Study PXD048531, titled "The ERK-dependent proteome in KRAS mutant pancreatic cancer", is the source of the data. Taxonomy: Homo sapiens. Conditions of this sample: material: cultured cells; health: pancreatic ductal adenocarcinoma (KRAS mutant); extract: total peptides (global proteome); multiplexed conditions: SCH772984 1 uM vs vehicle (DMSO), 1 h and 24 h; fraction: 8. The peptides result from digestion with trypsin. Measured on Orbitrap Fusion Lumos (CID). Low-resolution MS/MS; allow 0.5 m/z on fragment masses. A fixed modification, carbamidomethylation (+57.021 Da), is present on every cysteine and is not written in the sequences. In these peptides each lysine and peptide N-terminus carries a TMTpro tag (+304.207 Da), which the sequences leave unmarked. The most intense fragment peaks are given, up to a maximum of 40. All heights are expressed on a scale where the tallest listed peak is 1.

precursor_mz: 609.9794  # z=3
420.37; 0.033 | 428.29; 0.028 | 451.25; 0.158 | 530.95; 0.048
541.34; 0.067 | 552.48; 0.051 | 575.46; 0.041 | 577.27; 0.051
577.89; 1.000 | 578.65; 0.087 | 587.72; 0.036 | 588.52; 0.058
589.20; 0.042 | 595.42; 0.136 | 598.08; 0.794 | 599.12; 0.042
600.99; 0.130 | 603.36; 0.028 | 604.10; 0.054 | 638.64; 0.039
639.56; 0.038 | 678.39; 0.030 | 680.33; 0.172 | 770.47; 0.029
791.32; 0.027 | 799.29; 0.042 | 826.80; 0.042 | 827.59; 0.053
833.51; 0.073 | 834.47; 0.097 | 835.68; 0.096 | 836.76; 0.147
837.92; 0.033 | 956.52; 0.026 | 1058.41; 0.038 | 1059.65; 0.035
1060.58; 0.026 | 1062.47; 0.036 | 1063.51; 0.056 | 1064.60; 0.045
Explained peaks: y(1) +K at 451.25, y(2) +T at 552.48, b(9)-H2O^2 at 680.33, y(7)^2 or b(7)^2 at 595.42
Call: NGYEYEESTK 0.90
Elemental formula: C68[13C]14H124N14[15N]4O28; Theoretical neutral mass: 1826.9184 Da; Mass error: -1.1 ppm; Explained intensity: 13%; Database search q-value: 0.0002; Protein: WD repeat and HMG-box DNA-binding protein 1 (WDHD1, O75717); Order not shown by the fragments: N1-S8